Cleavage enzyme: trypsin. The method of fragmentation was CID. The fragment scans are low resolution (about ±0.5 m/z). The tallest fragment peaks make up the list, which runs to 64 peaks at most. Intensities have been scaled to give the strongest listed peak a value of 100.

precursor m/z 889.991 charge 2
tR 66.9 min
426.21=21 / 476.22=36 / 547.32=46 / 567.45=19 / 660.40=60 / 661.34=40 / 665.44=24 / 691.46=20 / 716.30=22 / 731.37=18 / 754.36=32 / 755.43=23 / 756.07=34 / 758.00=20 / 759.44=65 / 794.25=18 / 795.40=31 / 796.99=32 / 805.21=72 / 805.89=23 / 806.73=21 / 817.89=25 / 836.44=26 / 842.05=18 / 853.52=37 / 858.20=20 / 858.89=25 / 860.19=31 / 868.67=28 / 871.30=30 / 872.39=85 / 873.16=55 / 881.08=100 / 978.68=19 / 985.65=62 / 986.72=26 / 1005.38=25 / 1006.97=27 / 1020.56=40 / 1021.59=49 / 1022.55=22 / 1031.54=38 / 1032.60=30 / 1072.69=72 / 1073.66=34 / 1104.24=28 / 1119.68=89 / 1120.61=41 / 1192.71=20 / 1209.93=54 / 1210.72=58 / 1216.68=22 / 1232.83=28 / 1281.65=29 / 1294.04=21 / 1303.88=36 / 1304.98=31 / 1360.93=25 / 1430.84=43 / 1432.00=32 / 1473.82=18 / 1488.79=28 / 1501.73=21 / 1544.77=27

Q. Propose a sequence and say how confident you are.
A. {"AVVNGEHSLLVLAGAGSGK": "confident, 99%"}

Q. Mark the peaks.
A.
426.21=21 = none / 476.22=36 = y6 / 547.32=46 = y7 / 567.45=19 = none / 660.40=60 = y8 / 661.34=40 = none / 665.44=24 = none / 691.46=20 = none / 716.30=22 = none / 731.37=18 = none / 754.36=32 = none / 755.43=23 = none / 756.07=34 = none / 758.00=20 = none / 759.44=65 = y9 / 794.25=18 = none / 795.40=31 = none / 796.99=32 = none / 805.21=72 = y17++ / 805.89=23 = none / 806.73=21 = none / 817.89=25 = none / 836.44=26 = none / 842.05=18 = none / 853.52=37 = none / 858.20=20 = none / 858.89=25 = none / 860.19=31 = none / 868.67=28 = none / 871.30=30 = none / 872.39=85 = y10 / 873.16=55 = none / 881.08=100 = parent-H2O++ / 978.68=19 = none / 985.65=62 = y11 / 986.72=26 = y11 isotope / 1005.38=25 = none / 1006.97=27 = none / 1020.56=40 = b10 / 1021.59=49 = none / 1022.55=22 = none / 1031.54=38 = none / 1032.60=30 = none / 1072.69=72 = y12 / 1073.66=34 = y12 isotope / 1104.24=28 = none / 1119.68=89 = b11 / 1120.61=41 = b11 isotope / 1192.71=20 = y13-NH3 / 1209.93=54 = y13 / 1210.72=58 = none / 1216.68=22 = none / 1232.83=28 = b12 / 1281.65=29 = none / 1294.04=21 = none / 1303.88=36 = b13 / 1304.98=31 = b13 isotope / 1360.93=25 = b14 / 1430.84=43 = none / 1432.00=32 = none / 1473.82=18 = none / 1488.79=28 = b16 / 1501.73=21 = none / 1544.77=27 = none

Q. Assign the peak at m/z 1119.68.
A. The peak at m/z 1119.68 comes from b11, that is, the first 11 residues (AVVNGEHSLLV), charge 1+.